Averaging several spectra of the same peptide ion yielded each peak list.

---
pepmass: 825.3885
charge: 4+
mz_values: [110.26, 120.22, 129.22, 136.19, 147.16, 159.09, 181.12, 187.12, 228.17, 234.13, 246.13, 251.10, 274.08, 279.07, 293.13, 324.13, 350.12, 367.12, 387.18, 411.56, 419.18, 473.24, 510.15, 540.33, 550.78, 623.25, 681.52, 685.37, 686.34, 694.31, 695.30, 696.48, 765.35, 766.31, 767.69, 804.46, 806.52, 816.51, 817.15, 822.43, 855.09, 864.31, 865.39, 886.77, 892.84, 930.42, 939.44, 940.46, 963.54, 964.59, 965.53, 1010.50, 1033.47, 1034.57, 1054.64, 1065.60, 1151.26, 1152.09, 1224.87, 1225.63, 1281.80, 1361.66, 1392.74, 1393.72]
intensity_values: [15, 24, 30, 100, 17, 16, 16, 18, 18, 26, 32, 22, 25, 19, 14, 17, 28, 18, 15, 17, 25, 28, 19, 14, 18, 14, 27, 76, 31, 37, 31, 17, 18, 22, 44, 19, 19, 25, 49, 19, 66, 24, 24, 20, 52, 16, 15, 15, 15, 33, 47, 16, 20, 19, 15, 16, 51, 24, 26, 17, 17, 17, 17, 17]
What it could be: {"DAYC(cam)LLNFGDSITTDHISPAGN(deam)IHPDSPAAK": "moderate, 80%", "DAYC(cam)LLN(deam)FGDSITTDHISPAGNIHPDSPAAK": "very weak, 20%"}
Interpreted peaks for the leading candidate:
| m/z | ion |
|---|---|
| 136.19 | Imm-Y |
| 685.37 | y7 |
| 855.09 | y25+++ |
| 892.84 | y26+++ |
| 1151.26 | y23++ |
| 817.15 | y24+++ |
| 965.53 | y19++ |
| 686.34 | y7 iso1 |
| 129.22 | y1-H2O |
| 473.24 | y5 |
| 350.12 | b3 |
| 1224.87 | y24++ |
| 120.22 | Imm-F |
| 864.31 | y17++ |
| 1033.47 | y10-NH3 |
| 510.15 | b4 |
| 804.46 | y8-H2O |
| 822.43 | y8 |
| 187.12 | b2 |
| 147.16 | y1 |
| 1065.60 | y21++ |
| 159.09 | a2 |
| 1054.64 | b9 |
| 623.25 | b5 |

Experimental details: Sample organism: Zea mays. Peptide fragmentation: HCD. Fragments were measured at unit resolution, so match them within 0.5 m/z.